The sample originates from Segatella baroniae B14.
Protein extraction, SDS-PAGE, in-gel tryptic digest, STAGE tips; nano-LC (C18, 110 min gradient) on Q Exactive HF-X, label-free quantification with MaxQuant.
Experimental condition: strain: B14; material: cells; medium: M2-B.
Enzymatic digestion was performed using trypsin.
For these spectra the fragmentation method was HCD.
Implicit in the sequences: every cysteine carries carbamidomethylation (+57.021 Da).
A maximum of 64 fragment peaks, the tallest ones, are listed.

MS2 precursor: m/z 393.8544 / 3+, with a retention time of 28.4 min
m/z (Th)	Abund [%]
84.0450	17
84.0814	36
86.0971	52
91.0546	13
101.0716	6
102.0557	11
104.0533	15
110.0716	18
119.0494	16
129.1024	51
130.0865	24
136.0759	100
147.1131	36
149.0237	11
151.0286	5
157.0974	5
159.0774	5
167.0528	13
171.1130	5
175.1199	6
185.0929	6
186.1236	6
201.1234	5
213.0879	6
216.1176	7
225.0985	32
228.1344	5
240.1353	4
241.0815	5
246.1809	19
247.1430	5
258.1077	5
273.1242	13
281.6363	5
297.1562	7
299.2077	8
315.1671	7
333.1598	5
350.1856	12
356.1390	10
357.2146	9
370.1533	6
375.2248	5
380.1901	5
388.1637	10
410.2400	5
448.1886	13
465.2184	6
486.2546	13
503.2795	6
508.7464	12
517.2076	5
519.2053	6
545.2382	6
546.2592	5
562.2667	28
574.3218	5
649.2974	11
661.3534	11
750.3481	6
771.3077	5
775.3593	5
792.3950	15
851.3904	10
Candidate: YSHMSAQEVK (prob. 99%)
Theoretical neutral mass: 1178.5390 Da
Intensity explained: 54%
Order taken from the database: S2-H3
Peak assignments:
84.0450,imm(E-18)
84.0814,imm(K-17)
101.0716,imm(Q)
102.0557,imm(E)
104.0533,imm(M)
110.0716,imm(H)
129.1024,y1-18
130.0865,y1-17
136.0759,imm(Y)
147.1131,y1
246.1809,y2
356.1390,int SHM
357.2146,y3-18
370.1533,b3-18
375.2248,y3
388.1637,b3
486.2546,y4-17
503.2795,y4
508.7464,y9(2+)
519.2053,b4
574.3218,y5
661.3534,y6
792.3950,y7